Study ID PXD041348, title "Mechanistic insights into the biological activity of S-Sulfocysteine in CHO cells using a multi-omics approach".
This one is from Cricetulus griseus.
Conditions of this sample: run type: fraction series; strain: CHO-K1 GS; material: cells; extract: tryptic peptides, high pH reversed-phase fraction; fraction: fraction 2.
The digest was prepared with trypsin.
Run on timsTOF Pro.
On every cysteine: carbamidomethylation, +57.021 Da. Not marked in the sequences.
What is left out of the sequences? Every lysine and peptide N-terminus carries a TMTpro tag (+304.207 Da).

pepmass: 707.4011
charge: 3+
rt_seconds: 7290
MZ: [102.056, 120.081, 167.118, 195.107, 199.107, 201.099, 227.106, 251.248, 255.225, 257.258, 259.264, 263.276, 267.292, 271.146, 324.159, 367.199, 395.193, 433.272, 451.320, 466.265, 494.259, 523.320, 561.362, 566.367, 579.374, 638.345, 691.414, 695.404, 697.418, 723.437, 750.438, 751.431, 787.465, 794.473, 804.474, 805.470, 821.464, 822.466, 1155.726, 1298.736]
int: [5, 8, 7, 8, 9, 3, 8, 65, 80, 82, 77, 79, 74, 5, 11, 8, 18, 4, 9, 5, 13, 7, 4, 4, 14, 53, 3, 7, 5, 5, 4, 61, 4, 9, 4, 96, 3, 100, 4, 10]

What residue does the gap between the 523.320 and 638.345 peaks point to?
Observed difference: 115.025. Matching residue: aspartate (D). Residue mass: 115.027.

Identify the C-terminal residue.
Lysine (K).

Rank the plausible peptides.
AFDLAPPEAVPEQK (99%)

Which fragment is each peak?
451.320 [y_1+] | 579.374 [y_2+] | 805.470 [y_4+] | 1298.736 [y_9+] | 523.320 [b_2+] | 638.345 [b_3+] | 751.431 [b_4+] | 822.466 [b_5+] | 787.465 [y_4-H2O+] | 723.437 [a_4+] | 794.473 [a_5+] | 395.193 [APPE internal] | 494.259 [PPEAV internal] | 102.056 [imm(E)] | 120.081 [imm(F)]